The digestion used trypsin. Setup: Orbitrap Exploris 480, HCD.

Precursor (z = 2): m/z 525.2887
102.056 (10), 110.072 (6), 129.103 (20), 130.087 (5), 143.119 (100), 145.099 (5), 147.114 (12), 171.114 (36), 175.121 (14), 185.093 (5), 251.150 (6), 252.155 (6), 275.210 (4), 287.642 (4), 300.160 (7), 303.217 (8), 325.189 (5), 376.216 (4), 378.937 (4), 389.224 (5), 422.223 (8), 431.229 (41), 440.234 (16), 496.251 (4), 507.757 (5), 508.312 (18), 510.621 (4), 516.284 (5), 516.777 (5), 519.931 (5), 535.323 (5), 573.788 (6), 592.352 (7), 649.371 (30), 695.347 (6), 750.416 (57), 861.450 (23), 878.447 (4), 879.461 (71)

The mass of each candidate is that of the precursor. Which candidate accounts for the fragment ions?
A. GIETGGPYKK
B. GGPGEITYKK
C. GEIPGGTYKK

Which one? A, GIETGGPYKK.

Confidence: high, 99%
Interpreted peaks: E immonium (102.056) | y1-H2O+ (129.103) | y1-NH3+ (130.087) | a2+ (143.119) | y1+ (147.114) | b2+ (171.114) | y2+ (275.210) | b3+ (300.160) | y6++ (325.189) | y8-H2O++ (431.229) | y8++ (440.234) | precursor-H2O++ (516.284) | precursor-NH3++ (516.777) | y4+ (535.323) | y5+ (592.352) | y6+ (649.371) | y7+ (750.416) | y8-H2O+ (861.450) | y8+ (879.461)